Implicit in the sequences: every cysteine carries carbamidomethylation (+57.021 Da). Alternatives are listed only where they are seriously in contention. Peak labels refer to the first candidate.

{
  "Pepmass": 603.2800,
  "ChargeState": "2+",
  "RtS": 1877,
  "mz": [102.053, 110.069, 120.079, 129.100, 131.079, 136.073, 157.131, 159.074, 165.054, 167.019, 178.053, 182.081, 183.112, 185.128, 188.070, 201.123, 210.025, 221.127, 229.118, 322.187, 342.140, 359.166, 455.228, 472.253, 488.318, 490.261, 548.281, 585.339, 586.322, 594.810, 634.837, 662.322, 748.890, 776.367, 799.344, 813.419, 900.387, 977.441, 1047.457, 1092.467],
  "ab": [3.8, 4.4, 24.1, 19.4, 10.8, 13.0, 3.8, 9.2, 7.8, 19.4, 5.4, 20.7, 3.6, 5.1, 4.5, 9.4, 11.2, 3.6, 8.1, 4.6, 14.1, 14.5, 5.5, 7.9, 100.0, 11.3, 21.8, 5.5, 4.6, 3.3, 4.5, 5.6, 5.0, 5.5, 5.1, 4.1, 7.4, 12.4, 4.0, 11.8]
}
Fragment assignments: 322.187 y2 +RF; 548.281 y4 +PE; 662.322 y5 +N; 776.367 y6 +N; 977.441 y8 +SN; 1092.467 y9 +D; 229.118 b2 +ID; 201.123 a2; 102.053 E immonium; 120.079 F immonium
Call: IDSNNNPERF, 99%
Modified residues: none
Formula: C50H76N16O19
Theoretical neutral mass: 1204.5473 Da
Error: -1.5 ppm
Backbone bonds with an ion: 6 of 9
Protein: Clathrin heavy chain 1 (CLTC, Q00610)
Protein positions: 884-893
Protein's organism: Homo sapiens
Measured neutral mass: 1204.545 Da

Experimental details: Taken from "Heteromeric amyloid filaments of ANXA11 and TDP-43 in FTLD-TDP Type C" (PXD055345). The biological material was derived from Homo sapiens. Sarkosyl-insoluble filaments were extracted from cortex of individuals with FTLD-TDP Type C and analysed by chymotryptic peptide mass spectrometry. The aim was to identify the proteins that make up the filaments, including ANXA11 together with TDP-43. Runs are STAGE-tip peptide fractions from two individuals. Recorded for this sample: material: prefrontal cortex, sarkosyl-insoluble filament extract; clinical group: FTLD-TDP type C; extract: sarkosyl-insoluble, chymotrypsin digest; fraction: 1. The proteins underwent chymotrypsin digestion. The instrument was Q Exactive Plus, and the fragmentation method was HCD.